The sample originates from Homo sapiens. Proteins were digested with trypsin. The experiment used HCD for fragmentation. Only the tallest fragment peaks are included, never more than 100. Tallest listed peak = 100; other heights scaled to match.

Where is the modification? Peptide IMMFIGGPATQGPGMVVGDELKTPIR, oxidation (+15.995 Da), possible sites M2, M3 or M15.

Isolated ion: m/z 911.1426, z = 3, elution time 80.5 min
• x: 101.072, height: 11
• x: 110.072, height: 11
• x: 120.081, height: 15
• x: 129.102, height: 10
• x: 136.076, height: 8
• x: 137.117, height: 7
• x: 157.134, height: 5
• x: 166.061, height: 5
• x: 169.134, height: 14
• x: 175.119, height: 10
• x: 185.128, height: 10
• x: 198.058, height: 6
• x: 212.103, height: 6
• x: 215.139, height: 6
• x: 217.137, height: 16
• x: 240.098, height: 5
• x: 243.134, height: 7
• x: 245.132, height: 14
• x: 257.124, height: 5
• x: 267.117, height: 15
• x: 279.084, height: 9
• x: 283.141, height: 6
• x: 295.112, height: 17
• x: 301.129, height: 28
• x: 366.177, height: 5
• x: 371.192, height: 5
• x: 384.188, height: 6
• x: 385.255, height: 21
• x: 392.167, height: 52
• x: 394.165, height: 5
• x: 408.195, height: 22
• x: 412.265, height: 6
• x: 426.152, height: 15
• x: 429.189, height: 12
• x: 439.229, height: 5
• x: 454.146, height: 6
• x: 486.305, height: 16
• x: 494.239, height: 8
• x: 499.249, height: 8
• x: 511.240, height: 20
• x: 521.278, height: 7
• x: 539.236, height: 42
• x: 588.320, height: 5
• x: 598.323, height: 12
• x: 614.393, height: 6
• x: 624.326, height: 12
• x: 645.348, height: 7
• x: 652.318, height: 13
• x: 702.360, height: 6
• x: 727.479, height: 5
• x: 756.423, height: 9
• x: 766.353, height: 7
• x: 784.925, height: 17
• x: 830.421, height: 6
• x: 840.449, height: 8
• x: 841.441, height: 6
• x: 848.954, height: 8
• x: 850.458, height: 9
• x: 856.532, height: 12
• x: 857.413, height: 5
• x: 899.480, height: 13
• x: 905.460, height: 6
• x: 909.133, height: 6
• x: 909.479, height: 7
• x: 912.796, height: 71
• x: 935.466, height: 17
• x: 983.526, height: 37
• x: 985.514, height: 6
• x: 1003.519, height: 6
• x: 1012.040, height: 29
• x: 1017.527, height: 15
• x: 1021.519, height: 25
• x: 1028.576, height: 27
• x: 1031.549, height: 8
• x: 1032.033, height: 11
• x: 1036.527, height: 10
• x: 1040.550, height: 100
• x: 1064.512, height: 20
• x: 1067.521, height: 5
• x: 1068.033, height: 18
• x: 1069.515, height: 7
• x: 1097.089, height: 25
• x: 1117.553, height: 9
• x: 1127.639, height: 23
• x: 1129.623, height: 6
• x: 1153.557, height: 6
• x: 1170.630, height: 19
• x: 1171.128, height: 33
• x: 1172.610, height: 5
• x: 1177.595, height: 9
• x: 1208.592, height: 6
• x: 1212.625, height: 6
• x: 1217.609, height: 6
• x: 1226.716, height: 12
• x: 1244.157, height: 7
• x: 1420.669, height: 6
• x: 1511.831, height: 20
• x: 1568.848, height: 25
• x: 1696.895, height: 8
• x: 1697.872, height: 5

M3 fits b2 at 245.132 and y24++ at 1244.157; the alternative, M2, fails to. Compatible with b3 at 392.167, b4 at 539.236 and y21++ at 1040.550: M3. Not compatible: M15. The position is M3, as in IMM(+15.99)FIGGPATQGPGMVVGDELKTPIR.

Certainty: firm
Ions assigned: 175.119 is y1; 385.255 is y3; 486.305 is y4; 614.393 is y5; 727.479 is y6; 856.532 is y7; 1028.576 is y9; 1127.639 is y10; 1226.716 is y11; 1511.831 is y14; 756.423 is y14++; 1568.848 is y15; 784.925 is y15++; 1696.895 is y16; 848.954 is y16++; 899.480 is y17++; 983.526 is y19++; 1012.040 is y20++; 1040.550 is y21++; 1097.089 is y22++; 1170.630 is y23++; 1244.157 is y24++; 245.132 is b2; 392.167 is b3; 539.236 is b4; 652.318 is b5; 766.353 is b7; 840.449 is y16-NH3++; 1003.519 is y20-NH3++; 1031.549 is y21-H2O++; 1032.033 is y21-NH3++; 588.320 is b5-CH4SO; 645.348 is b6-CH4SO; 702.360 is b7-CH4SO; 217.137 is a2; 511.240 is a4; 624.326 is a5; 905.460 is parent-NH3+++; 212.103 is internal GGP; 215.139 is internal EL-CO; 243.134 is internal EL; 267.117 is internal M(+15.99)F-CO; 279.084 is internal MM(+15.99); 283.141 is internal QGP; 295.112 is internal M(+15.99)F; 371.192 is internal VVGD; 384.188 is internal TQGP; 408.195 is internal M(+15.99)FI; 426.152 is internal MM(+15.99)F; 101.072 is immonium Q; 120.081 is immonium F; 1171.128 is y23++ M+1